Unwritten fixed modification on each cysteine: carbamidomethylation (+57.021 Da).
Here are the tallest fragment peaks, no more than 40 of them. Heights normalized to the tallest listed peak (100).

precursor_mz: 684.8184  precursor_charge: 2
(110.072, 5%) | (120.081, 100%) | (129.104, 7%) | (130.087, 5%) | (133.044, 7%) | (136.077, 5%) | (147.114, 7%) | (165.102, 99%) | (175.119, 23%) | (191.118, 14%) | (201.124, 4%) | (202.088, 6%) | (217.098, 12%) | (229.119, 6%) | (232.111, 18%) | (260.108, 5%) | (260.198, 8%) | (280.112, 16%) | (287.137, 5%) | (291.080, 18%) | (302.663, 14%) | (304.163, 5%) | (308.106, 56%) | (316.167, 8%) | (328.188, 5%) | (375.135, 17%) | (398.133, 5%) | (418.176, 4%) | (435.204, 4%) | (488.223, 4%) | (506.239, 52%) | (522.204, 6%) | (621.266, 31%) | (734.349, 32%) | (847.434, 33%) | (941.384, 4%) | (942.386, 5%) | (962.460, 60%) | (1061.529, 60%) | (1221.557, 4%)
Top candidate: FCVDLIDAMER (99%)
Error: +0.6 ppm
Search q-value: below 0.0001
Organism: Echinococcus multilocularis
Neutral mass: 1367.622 Da
Marked peaks:
imm(F)	120.08
imm(C(cam))	133.04
y1	175.12
int. DL-CO	201.12
int. DL	229.12
int. CV-CO	232.11
int. CV	260.11
a2	280.11
y2-NH3	287.14
y2	304.16
b2	308.11
int. VDL	328.19
int. CVD	375.14
y3-NH3	418.18
y3	435.20
y4-H2O	488.22
y4	506.24
b4	522.20
y5	621.27
y6	734.35
y7	847.43
y8	962.46
y9	1061.53
y10	1221.56

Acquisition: Organism(s): Echinococcus multilocularis. Sample details: material: metacestode vesicle tissue; method: nanoLC C18, Q Exactive, data-dependent label-free. Protease for the digest: trypsin. The data were collected using HCD fragmentation.